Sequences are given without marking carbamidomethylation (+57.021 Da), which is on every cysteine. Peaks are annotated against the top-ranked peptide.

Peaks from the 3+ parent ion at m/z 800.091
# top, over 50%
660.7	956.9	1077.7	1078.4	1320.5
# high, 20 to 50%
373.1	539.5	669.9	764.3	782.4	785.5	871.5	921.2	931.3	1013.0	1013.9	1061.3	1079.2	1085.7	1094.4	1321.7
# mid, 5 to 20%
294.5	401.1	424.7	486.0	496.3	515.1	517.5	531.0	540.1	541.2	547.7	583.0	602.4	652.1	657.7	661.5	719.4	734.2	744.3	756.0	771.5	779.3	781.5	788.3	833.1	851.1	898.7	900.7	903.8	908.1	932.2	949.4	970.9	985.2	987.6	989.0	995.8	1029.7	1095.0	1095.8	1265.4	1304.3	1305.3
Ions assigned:
m/z 373.1: y3
m/z 486.0: y4
m/z 547.7: y10 2+
m/z 583.0: b5
m/z 660.7: y12 2+
m/z 734.2: y13 2+
m/z 785.5: y7
m/z 921.2: b16 2+
m/z 931.3: b8
m/z 932.2: b8 isotope
m/z 956.9: b17 2+
m/z 1029.7: y18 2+
m/z 1061.3: b9-NH3
m/z 1078.4: b9
m/z 1079.2: b9 isotope
m/z 1085.7: y19 2+
m/z 1094.4: y10
m/z 1320.5: y12
First choice: QVILESM[+15.9949]NFPEPVIEVAIEPK
Assignment confidence: very strong
Modifications: oxidation on M7; Molecular formula: C109H176N24O34S; Intensity explained: 47%; Taxon: Trichococcus patagoniensis; Order taken from the database: Q1-V2, L4-E5, S6-N8, P10-E11, P12-I14, E15-V16, E19-K21

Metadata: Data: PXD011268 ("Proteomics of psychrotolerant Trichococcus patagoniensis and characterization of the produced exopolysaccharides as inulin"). The sample material stems from Trichococcus patagoniensis. The sample: strain: DSM 18806T; material: cells; treatment: growth at 30 °C; extract: French press lysate, in-gel tryptic digest; fraction: gel slice a. Proteolysis was carried out with trypsin. Precursors were fragmented using CID; instrument: LTQ Orbitrap. Fragment tolerance: 0.5 m/z.